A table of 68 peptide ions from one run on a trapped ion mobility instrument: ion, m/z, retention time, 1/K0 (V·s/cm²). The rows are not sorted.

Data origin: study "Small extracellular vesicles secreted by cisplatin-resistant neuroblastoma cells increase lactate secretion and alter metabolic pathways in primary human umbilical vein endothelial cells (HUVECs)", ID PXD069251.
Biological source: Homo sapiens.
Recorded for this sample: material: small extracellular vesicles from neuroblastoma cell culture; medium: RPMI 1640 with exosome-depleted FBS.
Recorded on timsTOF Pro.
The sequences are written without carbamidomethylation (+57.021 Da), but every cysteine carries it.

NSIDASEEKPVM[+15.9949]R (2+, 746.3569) RT 10.8 min; 1/K0 = 1.014
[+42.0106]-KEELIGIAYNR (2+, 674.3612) RT 29.7 min; 1/K0 = 0.961
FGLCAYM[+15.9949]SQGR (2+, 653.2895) RT 24.0 min; 1/K0 = 0.921
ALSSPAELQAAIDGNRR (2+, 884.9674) RT 29.6 min; 1/K0 = 1.187
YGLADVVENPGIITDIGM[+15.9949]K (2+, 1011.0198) RT 49.4 min; 1/K0 = 1.175
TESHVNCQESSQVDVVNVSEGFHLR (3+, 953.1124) RT 31.1 min; 1/K0 = 1.112
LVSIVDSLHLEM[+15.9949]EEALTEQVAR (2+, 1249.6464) RT 46.8 min; 1/K0 = 1.343
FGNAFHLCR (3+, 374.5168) RT 21.0 min; 1/K0 = 0.758
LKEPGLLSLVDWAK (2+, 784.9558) RT 48.0 min; 1/K0 = 1.086
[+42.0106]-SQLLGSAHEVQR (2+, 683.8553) RT 19.6 min; 1/K0 = 1.008
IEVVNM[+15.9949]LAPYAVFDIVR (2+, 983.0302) RT 55.6 min; 1/K0 = 1.151
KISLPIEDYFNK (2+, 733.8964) RT 38.9 min; 1/K0 = 1.013
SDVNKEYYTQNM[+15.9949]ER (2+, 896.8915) RT 11.1 min; 1/K0 = 1.074
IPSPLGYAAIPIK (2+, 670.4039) RT 42.7 min; 1/K0 = 0.962
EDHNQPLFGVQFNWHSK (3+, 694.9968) RT 35.3 min; 1/K0 = 0.951
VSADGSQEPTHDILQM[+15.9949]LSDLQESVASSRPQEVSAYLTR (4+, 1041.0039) RT 52.3 min; 1/K0 = 1.004
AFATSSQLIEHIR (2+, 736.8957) RT 28.4 min; 1/K0 = 1.070
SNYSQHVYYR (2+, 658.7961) RT 11.7 min; 1/K0 = 0.956
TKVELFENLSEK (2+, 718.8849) RT 27.9 min; 1/K0 = 0.999
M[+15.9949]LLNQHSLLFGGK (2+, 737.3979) RT 31.1 min; 1/K0 = 1.047
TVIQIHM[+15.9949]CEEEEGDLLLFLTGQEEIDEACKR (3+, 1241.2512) RT 50.7 min; 1/K0 = 1.353
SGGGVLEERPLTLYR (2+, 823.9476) RT 30.2 min; 1/K0 = 1.103
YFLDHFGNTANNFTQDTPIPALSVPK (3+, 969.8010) RT 48.0 min; 1/K0 = 0.994
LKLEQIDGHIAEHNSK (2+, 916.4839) RT 17.6 min; 1/K0 = 1.117
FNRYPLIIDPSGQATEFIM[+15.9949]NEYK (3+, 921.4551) RT 45.9 min; 1/K0 = 1.025
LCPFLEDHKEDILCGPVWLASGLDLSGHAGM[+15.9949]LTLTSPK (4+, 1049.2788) RT 53.0 min; 1/K0 = 1.266
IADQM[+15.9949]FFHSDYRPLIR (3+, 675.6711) RT 31.3 min; 1/K0 = 0.920
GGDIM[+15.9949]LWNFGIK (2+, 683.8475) RT 46.0 min; 1/K0 = 0.963
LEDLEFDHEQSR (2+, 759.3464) RT 21.1 min; 1/K0 = 1.012
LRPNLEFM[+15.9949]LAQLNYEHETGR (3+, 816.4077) RT 34.9 min; 1/K0 = 1.040
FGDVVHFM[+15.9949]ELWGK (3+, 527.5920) RT 40.8 min; 1/K0 = 0.876
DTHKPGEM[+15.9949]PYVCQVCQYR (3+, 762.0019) RT 19.1 min; 1/K0 = 0.852
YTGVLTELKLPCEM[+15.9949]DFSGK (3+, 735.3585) RT 41.1 min; 1/K0 = 0.881
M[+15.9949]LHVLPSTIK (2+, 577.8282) RT 22.2 min; 1/K0 = 0.937
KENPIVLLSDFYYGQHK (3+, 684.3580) RT 42.5 min; 1/K0 = 0.961
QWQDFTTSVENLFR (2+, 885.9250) RT 54.3 min; 1/K0 = 1.098
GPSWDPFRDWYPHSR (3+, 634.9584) RT 38.8 min; 1/K0 = 0.858
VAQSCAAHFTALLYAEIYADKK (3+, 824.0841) RT 42.3 min; 1/K0 = 1.074
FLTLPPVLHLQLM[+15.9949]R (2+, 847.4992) RT 48.4 min; 1/K0 = 1.152
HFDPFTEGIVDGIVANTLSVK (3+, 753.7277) RT 55.0 min; 1/K0 = 1.044
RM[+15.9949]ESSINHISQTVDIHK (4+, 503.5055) RT 15.3 min; 1/K0 = 0.777
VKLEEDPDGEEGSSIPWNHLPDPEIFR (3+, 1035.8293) RT 43.9 min; 1/K0 = 1.028
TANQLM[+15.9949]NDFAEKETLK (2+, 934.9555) RT 23.2 min; 1/K0 = 1.138
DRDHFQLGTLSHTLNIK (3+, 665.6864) RT 30.9 min; 1/K0 = 0.935
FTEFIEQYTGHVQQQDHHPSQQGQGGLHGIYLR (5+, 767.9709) RT 32.0 min; 1/K0 = 1.016
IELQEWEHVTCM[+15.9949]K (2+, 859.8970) RT 29.5 min; 1/K0 = 1.090
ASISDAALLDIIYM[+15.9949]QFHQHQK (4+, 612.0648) RT 50.5 min; 1/K0 = 0.855
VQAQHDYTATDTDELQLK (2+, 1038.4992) RT 23.1 min; 1/K0 = 1.179
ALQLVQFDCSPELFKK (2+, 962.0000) RT 41.1 min; 1/K0 = 1.214
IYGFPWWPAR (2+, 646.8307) RT 51.9 min; 1/K0 = 0.940
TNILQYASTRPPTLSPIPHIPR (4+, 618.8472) RT 39.6 min; 1/K0 = 0.873
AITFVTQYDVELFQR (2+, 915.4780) RT 48.8 min; 1/K0 = 1.132
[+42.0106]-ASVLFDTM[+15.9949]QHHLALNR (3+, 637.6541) RT 30.3 min; 1/K0 = 0.878
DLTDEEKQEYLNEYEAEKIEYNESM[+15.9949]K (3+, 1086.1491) RT 32.2 min; 1/K0 = 1.058
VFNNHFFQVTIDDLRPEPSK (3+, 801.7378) RT 41.0 min; 1/K0 = 1.020
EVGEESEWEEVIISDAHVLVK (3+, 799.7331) RT 53.2 min; 1/K0 = 1.025
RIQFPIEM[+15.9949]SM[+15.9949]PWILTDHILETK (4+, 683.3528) RT 47.6 min; 1/K0 = 0.919
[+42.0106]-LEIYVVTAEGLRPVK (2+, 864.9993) RT 48.1 min; 1/K0 = 1.172
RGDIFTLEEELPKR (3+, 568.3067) RT 31.6 min; 1/K0 = 0.864
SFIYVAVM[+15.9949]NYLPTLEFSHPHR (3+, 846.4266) RT 49.5 min; 1/K0 = 0.997
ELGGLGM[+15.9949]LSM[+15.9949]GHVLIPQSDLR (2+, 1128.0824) RT 39.6 min; 1/K0 = 1.281
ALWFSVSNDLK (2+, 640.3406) RT 42.7 min; 1/K0 = 0.970
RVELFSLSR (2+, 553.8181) RT 27.8 min; 1/K0 = 0.886
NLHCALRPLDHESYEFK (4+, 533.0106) RT 23.3 min; 1/K0 = 0.848
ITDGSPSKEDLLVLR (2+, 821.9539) RT 29.2 min; 1/K0 = 1.092
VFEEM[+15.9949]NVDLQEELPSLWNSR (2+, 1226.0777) RT 48.9 min; 1/K0 = 1.267
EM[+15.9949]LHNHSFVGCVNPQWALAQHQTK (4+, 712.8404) RT 26.5 min; 1/K0 = 0.963
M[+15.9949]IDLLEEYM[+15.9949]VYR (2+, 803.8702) RT 42.7 min; 1/K0 = 1.051